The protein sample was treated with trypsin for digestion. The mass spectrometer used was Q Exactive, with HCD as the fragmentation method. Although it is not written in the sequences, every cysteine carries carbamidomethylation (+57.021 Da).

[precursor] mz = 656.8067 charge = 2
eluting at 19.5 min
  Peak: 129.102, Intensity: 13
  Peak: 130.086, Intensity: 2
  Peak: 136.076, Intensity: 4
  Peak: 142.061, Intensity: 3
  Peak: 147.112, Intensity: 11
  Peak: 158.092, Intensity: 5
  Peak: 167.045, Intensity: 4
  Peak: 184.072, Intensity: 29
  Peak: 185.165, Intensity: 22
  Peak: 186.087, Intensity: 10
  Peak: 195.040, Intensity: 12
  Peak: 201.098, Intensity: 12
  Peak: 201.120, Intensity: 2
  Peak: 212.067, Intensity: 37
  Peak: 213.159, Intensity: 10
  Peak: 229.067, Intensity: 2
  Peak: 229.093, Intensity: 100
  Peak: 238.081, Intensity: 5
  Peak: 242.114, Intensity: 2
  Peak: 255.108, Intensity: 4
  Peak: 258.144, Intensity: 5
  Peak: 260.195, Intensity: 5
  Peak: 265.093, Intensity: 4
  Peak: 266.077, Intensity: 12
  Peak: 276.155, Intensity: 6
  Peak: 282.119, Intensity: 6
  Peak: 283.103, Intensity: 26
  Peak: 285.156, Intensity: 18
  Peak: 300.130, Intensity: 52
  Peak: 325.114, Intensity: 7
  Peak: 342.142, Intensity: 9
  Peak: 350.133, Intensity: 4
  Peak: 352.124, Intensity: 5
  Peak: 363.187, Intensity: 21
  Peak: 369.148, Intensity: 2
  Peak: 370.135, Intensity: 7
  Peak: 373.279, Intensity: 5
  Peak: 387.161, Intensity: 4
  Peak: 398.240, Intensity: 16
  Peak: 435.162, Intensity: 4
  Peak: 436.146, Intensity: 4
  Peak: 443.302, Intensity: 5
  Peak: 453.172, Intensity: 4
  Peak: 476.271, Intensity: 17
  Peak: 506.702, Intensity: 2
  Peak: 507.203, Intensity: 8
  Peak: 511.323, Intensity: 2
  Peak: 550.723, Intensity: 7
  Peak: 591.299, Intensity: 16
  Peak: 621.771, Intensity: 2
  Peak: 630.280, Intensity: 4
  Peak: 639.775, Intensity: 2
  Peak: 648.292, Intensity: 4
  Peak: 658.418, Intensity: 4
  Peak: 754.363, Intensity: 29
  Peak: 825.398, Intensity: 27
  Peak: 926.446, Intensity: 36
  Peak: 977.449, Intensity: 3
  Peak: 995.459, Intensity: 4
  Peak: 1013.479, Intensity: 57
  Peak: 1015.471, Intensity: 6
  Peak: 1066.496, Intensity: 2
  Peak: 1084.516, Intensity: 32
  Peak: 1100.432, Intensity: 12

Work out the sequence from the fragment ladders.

The neutral mass of the precursor (m/z 656.8067, 2+) is 1311.599 Da.

The y ions, taken from the C-terminus, build up from water plus a proton (19.018):
y1 147.112: +128.094 = K
y2 276.155: +129.043 = E
y3 363.187: +87.032 = S
y4 476.271: +113.084 = L/I
y5 591.299: +115.028 = D
y6 754.363: +163.064 = Y
y7 825.398: +71.035 = A
y8 926.446: +101.048 = T
y9 1013.479: +87.033 = S
y10 1084.516: +71.037 = A
The gap from the last y ion to the whole peptide (MH+) is 228.09, which corresponds to a gap that may be M + P, or N + N (this step gives no order)

We read the b series from the N-terminus, starting from a proton (1.007):
b2 229.093: +228.086 = a gap that may be M + P, or N + N (this step gives no order)
b3 300.130: +71.037 = A
b4 387.161: +87.031 = S

Putting the steps together: <gap 228.086>ASTAYDLSEK. This is not a full sequence. I and L are not distinguished.

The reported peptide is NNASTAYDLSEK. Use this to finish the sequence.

The gap of 228.086 is NN, calculated 228.086.
Calculated mass 1311.594 Da; observed 1311.599 Da.

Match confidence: confident, 99%
Labelled peaks: 129.10 y1-H2O, 130.09 y1-NH3, 136.08 Imm-Y, 147.11 y1, 158.09 internal-NA-CO, 186.09 internal-NA, 201.10 a2, 212.07 b2-NH3, 229.09 b2, 258.14 y2-H2O, 276.16 y2, 282.12 b3-H2O, 283.10 b3-NH3, 300.13 b3, 350.13 internal-AYD, 363.19 y3, 369.15 b4-H2O, 370.14 b4-NH3, 387.16 b4, 476.27 y4, 591.30 y5, 648.29 parent-NH3^2, 754.36 y6, 825.40 y7, 926.45 y8, 995.46 y9-H2O, 1013.48 y9, 1066.50 y10-H2O, 1084.52 y10